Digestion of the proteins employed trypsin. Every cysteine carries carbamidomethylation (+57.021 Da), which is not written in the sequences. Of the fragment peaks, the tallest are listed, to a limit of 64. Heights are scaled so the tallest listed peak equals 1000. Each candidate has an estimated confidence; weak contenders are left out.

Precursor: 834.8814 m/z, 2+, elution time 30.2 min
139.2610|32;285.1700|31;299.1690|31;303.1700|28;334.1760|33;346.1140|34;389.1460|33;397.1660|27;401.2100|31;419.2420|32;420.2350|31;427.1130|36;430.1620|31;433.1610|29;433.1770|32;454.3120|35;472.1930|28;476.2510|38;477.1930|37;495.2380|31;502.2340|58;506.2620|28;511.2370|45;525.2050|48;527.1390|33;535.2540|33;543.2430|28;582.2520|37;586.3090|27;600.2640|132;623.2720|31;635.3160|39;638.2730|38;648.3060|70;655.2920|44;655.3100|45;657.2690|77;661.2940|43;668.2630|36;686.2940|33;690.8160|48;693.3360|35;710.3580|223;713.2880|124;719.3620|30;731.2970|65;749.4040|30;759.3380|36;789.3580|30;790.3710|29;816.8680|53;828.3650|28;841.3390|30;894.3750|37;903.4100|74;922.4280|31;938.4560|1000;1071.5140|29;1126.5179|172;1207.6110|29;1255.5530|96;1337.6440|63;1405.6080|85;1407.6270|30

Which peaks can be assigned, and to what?
- y3 +RPF, 419.2420
- y5 +YQ, 710.3580
- y7 +PM, 938.4560
- y8²⁺ +M, 535.2540
- y9 +G, 1126.5179
- y10 +E, 1255.5530
- b3 +AIN, 299.1690
- b5 +DE, 543.2430
- b6 +G, 600.2640
- b7 +M, 731.2970
- b8 +P, 828.3650
- y5-NH3, 693.3360
- y13-H2O²⁺, 790.3710
- b4-NH3, 397.1660
- b6-H2O, 582.2520
- b7-H2O, 713.2880

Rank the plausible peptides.
AINDEGMPMYQRPF (prob. 99%)

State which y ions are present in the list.
y3, y5, y7, y8, y9 and y10.